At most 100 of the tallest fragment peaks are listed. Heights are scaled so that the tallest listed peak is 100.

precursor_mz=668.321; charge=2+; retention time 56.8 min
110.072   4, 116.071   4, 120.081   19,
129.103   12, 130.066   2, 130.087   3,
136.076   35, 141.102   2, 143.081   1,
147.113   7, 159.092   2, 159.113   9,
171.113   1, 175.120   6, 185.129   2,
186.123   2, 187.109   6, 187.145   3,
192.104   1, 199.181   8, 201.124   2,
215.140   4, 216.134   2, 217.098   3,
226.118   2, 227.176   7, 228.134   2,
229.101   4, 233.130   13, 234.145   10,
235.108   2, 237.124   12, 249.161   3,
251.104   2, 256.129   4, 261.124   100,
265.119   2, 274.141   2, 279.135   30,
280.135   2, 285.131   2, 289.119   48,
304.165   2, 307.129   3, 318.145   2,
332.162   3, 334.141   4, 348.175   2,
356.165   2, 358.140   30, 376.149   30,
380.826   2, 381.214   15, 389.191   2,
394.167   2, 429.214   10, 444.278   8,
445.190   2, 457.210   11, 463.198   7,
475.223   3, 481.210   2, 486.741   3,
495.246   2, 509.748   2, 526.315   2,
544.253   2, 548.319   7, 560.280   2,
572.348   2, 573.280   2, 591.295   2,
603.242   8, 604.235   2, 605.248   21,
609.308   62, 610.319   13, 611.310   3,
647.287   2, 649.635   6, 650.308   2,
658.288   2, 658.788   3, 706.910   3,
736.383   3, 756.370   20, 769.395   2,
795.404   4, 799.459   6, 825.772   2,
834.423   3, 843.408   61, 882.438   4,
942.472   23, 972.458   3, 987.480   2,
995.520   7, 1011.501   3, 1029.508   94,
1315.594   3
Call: [Acetyl]-TYSVSFPMFSK [99%]
Modified residues: acetylation on the N-terminus | Elemental formula: C63H90N12O18S | Monoisotopic mass: 1334.6217 Da | Explained intensity: 57% | Organism: Homo sapiens | Neutral mass: 1334.627 Da | Order not shown by the fragments: T1-Y2, P7-M8
Peak labels: 1029.51 is y9+, 609.31 is y5+, 843.41 is y7+, 289.12 is b2-H2O+, 136.08 is Y immonium, 376.15 is b3-H2O+, 279.14 is a2+, 942.47 is y8+, 756.37 is y6+, 120.08 is F immonium, 381.21 is y3+, 129.10 is y1-H2O+, 234.15 is y2+, 159.11 is SV-CO internal, 147.11 is y1+, 463.20 is SFPM internal, 187.11 is SV internal, 256.13 is SVS-H2O internal, 229.10 is PM internal, 116.07 is a1+, 307.13 is b2+, 1011.50 is y9-H2O+, 475.22 is b4-H2O+, 217.10 is SF-H2O internal, 130.09 is y1-NH3+, 332.16 is SFP internal, 591.30 is y5-H2O+, 251.10 is YS internal, 235.11 is SF internal, 274.14 is SVS internal, 216.13 is y2-H2O+

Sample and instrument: Material from Homo sapiens was analysed. The enzyme used for digestion was trypsin. Fragmentation | HCD.